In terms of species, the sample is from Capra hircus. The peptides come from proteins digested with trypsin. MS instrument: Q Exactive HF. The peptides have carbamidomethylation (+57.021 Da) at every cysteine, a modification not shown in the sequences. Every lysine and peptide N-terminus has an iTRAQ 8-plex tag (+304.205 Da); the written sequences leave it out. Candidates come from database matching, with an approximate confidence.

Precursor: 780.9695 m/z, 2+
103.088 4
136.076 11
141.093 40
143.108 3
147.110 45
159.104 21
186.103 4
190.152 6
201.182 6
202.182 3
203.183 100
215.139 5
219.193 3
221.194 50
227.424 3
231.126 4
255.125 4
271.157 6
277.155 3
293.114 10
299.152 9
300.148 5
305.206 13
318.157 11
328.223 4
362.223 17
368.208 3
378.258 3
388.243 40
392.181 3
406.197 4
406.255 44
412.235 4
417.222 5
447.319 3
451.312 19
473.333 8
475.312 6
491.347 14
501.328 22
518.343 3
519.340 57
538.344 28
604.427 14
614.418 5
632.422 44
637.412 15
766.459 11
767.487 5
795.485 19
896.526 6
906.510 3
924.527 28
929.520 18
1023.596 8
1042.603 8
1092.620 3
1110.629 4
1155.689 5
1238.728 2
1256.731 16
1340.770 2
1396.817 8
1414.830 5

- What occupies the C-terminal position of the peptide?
  Lysine (K)

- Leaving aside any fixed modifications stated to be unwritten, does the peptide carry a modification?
  Modifications to report: none.

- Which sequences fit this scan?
  TLIYEVSK
Confidence: 99%

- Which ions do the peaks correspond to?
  {"Imm-Y": 136.076, "internal-IY": 277.155, "a1": 378.258, "internal-YEV": 392.181, "internal-IYE": 406.197, "b1": 406.255, "y1": 451.312, "a2": 491.347, "b2-H2O": 501.328, "b2": 519.340, "y2": 538.344, "a3": 604.427, "b3-H2O": 614.418, "b3": 632.422, "y3": 637.412, "y4": 766.459, "a4": 767.487, "b4": 795.485, "a5": 896.526, "b5-H2O": 906.510, "b5": 924.527, "y5": 929.520, "b6": 1023.596, "y6": 1042.603, "b7-H2O": 1092.620, "b7": 1110.629, "y7": 1155.689}

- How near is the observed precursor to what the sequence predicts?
  The mass error is -8.9 ppm, as the calculated m/z is 780.9765.

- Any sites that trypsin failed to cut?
  Zero missed sites.